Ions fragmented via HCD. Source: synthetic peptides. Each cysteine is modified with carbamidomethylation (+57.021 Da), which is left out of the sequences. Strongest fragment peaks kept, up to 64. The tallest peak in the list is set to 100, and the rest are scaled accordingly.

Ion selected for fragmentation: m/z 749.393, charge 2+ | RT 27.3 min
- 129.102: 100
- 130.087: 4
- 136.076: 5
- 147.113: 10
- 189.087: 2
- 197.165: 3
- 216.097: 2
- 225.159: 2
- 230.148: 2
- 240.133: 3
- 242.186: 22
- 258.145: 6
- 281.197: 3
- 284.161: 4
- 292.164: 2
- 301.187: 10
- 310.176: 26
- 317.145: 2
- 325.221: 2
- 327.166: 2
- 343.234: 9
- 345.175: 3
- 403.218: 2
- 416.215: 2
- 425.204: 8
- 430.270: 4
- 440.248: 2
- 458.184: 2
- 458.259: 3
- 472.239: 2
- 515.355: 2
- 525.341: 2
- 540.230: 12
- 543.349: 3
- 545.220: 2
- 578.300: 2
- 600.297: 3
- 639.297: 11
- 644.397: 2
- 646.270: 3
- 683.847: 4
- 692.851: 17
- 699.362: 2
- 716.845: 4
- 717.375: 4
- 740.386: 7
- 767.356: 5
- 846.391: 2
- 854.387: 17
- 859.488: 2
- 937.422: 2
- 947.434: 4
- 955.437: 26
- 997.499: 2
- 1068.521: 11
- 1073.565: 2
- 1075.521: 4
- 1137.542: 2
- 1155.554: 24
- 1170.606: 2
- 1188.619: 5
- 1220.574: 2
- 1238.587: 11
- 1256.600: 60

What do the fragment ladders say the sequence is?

The precursor is at m/z 749.393, its charge is 2+, and its neutral mass is 1496.771 Da.

The y-ion series, read from the C-terminus, with a start of 19.018 (water plus a proton):
y1 147.113: +128.095 = K
y2 310.176: +163.063 = Y
y3 425.204: +115.028 = D
y4 540.230: +115.026 = D
y5 639.297: +99.067 = V
y6 767.356: +128.059 = Q
y7 854.387: +87.031 = S
y8 955.437: +101.050 = T
y9 1068.521: +113.084 = L/I
y10 1155.554: +87.033 = S
y11 1256.600: +101.046 = T
Gap between the last y ion and the whole peptide (MH+): 241.18 = a gap that could be K + L/I

b ladder from the N-terminus, baseline proton = 1.007:
b2 242.186: +241.179 = a gap that could be K + L/I
b3 343.234: +101.048 = T
b4 430.270: +87.036 = S
b5 543.349: +113.079 = L/I
b6 644.397: +101.048 = T
b8 859.488: +215.091 = a gap that could be N + T, or Q + S
b 1188.619: +329.131 = an open gap
The gap from the last b ion to the whole peptide (MH+, less water) is 291.15, which corresponds to a gap that could be K + Y

Reading, N- to C-terminus: <gap 241.179>TSLTSQVDDYK (unresolved stretches are given as masses). Read L as L or I.

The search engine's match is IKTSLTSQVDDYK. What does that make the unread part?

241.179 = IK (calculated 241.179)
The whole peptide comes to 1496.772 Da, against 1496.771 measured.

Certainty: almost certain
Matched peaks: 129.102 (y1-H2O), 130.087 (y1-NH3), 136.076 (immonium Y), 147.113 (y1), 189.087 (internal-TS), 216.097 (internal-SQ), 225.159 (b2-NH3), 230.148 (internal-KT), 242.186 (b2), 292.164 (y2-H2O), 310.176 (y2), 317.145 (internal-TSQ), 325.221 (b3-H2O), 343.234 (b3), 403.218 (internal-TSLT), 416.215 (internal-TSQV), 425.204 (y3), 430.270 (b4), 515.355 (a5), 525.341 (b5-H2O), 540.230 (y4), 543.349 (b5), 639.297 (y5), 644.397 (b6), 683.847 (y12-H2O++), 692.851 (y12++), 740.386 (parent-H2O++), 767.356 (y6), 854.387 (y7), 859.488 (b8), 937.422 (y8-H2O), 955.437 (y8), 1068.521 (y9), 1137.542 (y10-H2O), 1155.554 (y10), 1170.606 (b11-H2O), 1188.619 (b11), 1238.587 (y11-H2O), 1256.600 (y11)